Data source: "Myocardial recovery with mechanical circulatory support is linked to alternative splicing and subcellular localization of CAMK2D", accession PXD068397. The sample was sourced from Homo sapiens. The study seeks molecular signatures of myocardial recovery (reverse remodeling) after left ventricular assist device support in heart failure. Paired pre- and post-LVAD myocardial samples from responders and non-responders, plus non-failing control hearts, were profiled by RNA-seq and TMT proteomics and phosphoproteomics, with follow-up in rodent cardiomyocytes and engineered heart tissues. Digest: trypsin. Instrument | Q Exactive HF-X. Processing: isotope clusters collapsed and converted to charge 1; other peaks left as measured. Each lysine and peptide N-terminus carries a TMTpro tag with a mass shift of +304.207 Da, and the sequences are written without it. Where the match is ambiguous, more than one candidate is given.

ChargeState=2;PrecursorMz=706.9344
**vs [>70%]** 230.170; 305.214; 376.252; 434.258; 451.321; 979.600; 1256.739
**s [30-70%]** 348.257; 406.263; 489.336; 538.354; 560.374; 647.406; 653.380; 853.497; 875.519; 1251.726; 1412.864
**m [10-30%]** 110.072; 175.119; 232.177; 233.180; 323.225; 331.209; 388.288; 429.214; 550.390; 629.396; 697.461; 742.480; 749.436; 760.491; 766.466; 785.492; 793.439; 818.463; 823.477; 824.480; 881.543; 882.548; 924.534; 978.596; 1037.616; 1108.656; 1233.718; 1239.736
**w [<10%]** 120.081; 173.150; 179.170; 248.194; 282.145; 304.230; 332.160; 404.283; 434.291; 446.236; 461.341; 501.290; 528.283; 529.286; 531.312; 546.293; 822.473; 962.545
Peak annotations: cleaved tag (305.214); a1 (348.257); b1 (376.252); y1-NH3 (434.291); y1 (451.321); a2 (461.341); b2 (489.336); y2 (538.354); b3 (560.374); b4-H2O (629.396); b4 (647.406); y3 (653.380); b5-H2O (742.480); y4-NH3 (749.436); b5 (760.491); y4 (766.466); y5 (853.497); b6 (875.519); y6 (924.534); b7 (962.545); y7 (1037.616); p (1412.864)
ID: ALASIDSK
Est. probability: 0.99
Modified residues: only the fixed ones
Chemical formula: C50[13C]14H111N11[15N]4O19
Precursor error: +0.8 ppm
Matched intensity: 46%
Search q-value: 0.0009
Protein: Vinculin (VCL, P18206)
Residues: 269-276
Observed mass: 1411.854 Da
Residues the ladder does not order: none